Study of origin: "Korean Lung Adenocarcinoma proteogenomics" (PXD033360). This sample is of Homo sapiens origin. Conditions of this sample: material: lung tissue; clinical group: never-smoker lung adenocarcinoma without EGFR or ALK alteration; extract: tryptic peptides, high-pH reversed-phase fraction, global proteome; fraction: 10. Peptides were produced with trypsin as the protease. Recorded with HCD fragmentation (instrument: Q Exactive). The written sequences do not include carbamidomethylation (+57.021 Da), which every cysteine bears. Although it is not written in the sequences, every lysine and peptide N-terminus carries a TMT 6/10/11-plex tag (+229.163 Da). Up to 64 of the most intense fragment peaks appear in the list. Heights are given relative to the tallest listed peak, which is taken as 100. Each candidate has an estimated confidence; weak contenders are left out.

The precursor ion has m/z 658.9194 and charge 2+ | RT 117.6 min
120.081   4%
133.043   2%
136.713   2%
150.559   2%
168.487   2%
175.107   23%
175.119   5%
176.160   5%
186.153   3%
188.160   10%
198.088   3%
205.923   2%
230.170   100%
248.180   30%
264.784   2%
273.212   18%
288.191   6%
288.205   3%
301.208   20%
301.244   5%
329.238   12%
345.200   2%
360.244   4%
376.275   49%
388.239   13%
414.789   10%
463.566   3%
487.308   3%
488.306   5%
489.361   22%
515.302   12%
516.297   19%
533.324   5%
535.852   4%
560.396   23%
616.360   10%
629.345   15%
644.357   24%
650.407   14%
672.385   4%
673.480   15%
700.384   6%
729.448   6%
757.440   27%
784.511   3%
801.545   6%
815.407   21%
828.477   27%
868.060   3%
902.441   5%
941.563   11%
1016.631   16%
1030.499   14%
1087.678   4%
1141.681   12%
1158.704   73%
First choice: ASQQLALK (99%)
Calculated mass: 1315.8229 Da
Error: +1.0 ppm
Share of listed intensity explained: 58%
Protein match: Rab15 effector protein (REP15, Q6BDI9)
Residues: 5-12
Protein's organism: Homo sapiens
Order taken from the database: none
Fragment ions: 230.170 whole tag, 273.212 a(1), 301.208 b(1), 360.244 a(2), 376.275 y(1), 388.239 b(2), 488.306 a(3), 489.361 y(2), 516.297 b(3), 560.396 y(3), 616.360 a(4), 644.357 b(4), 650.407 precursor-NH3²⁺, 673.480 y(4), 729.448 a(5), 757.440 b(5), 784.511 y(5)-NH3, 801.545 y(5), 828.477 b(6), 941.563 b(7), 1016.631 y(7)